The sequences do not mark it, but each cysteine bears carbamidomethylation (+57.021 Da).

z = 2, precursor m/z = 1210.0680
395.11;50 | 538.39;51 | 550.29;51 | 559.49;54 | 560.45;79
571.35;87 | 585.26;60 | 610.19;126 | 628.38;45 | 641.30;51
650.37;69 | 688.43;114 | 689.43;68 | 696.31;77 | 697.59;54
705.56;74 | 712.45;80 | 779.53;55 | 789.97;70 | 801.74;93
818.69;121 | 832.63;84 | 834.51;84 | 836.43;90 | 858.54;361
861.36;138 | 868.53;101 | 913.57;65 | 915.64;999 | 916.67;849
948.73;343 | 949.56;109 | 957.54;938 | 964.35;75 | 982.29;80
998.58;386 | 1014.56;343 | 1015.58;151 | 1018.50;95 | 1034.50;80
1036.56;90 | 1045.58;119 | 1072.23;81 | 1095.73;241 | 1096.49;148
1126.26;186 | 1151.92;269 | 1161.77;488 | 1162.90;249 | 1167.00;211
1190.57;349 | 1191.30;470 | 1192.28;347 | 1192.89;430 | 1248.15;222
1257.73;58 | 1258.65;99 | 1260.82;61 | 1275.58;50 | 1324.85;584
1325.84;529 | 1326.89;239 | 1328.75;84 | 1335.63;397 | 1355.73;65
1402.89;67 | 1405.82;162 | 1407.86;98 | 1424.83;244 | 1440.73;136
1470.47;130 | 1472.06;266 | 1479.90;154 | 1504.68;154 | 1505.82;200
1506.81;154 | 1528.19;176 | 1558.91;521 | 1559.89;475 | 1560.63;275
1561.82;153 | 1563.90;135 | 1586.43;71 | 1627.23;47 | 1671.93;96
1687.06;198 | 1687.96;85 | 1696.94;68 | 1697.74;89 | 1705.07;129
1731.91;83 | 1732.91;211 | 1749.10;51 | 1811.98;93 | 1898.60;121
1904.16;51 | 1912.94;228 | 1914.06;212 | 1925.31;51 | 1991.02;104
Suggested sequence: YDDLPEQSFYM(ox)VGGIEEVIAK
Estimated probability: 99%
Modifications: oxidation on M11 | Molecular formula: C109H163N23O37S | Matched intensity: 40% | Backbone bonds with an ion: 12 of 20 | Neutral mass: 2418.121 Da | Order taken from the database: Y1-L4, P5-E6, E17-K21
Annotation: y5 (559.49) | y6 (688.43) | a6 (705.56) | y7 (801.74) | y8 (858.54) | b7 (861.36) | y9 (915.64) | b8 (948.73) | b8 iso1 (949.56) | y10 (1014.56) | y10 iso1 (1015.58) | b9 (1095.73) | y11 (1161.77) | y11 iso1 (1162.90) | b10 (1258.65) | y12 (1324.85) | y12 iso1 (1325.84) | b11 (1405.82) | y13 (1472.06) | b12 (1504.68) | y14 (1558.91) | y14 iso1 (1559.89) | y15 (1687.06) | y15 iso1 (1687.96) | b15 (1731.91) | y17 (1912.94) | y17 iso1 (1914.06)

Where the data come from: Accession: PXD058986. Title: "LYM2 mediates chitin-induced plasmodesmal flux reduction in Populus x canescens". The sample comes from Populus tremula x Populus alba. enzyme=trypsin. MS instrument: LTQ Orbitrap Velos. Fragment masses are of low resolution, good to about 0.5 m/z.